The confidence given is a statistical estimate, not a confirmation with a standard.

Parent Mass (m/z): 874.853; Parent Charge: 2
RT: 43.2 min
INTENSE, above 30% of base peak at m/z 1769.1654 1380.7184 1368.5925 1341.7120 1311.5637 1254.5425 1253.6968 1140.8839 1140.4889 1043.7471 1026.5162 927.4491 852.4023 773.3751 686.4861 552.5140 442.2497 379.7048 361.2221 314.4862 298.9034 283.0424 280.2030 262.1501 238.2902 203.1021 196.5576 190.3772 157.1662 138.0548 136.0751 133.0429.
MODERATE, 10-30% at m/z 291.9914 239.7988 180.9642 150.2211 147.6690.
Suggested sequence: YGC(+57.02)GGGGC(+57.02)GAC(+57.02)TVMVSR (fairly confident)
Chemical formula: C67H109N23O24S4
Theoretical neutral mass: 1747.6899 Da
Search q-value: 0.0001
Protein: Xanthine dehydrogenase/oxidase (LOC115577014, A0A671YSL1)
Protein positions: 35-51
Ions assigned:
262.1501	y2
361.2221	y3
852.4023	y7
1140.4889	y10
1254.5425	y12
1311.5637	y13
1368.5925	y14
133.0429	immonium C(cam)
136.0751	immonium Y

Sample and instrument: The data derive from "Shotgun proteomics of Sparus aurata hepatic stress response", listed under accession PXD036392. Organism(s): Sparus aurata. Sample details: material: liver; trial: net handling; time: 45 days. Digestion protease: trypsin. The instrument was Q Exactive.